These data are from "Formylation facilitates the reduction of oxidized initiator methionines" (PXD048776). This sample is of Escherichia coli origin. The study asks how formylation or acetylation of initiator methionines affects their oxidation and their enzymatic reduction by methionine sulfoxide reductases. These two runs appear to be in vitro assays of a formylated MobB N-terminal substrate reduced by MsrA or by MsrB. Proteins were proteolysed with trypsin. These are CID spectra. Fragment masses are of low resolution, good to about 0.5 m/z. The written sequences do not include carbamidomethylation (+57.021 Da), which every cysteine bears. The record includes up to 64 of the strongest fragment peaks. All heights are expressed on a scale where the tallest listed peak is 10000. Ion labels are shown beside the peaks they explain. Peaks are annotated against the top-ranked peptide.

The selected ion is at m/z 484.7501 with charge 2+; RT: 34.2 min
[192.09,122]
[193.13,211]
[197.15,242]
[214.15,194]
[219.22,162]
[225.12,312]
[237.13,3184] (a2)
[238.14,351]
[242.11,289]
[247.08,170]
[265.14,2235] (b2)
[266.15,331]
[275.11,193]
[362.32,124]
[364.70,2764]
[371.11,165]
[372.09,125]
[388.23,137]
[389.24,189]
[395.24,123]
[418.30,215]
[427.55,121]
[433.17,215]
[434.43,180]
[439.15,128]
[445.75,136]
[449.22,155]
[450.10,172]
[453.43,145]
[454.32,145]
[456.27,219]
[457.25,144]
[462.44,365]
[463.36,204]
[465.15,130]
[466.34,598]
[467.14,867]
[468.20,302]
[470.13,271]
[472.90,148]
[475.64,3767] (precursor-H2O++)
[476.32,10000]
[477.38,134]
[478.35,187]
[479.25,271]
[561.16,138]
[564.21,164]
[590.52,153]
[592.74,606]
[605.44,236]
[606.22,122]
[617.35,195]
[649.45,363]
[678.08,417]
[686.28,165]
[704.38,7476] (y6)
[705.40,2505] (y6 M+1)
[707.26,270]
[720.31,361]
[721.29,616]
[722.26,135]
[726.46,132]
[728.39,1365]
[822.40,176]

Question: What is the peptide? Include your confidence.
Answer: TYSEVLEK
Match confidence: 95%

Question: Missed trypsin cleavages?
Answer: No site was missed.

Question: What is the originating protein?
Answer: Uridylate kinase (pyrH, P0A7F1), residues 188 to 195.

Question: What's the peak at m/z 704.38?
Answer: m/z 704.38, ion y6, the last 6 residues (SEVLEK), charge 1+.

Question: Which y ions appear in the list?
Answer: y6.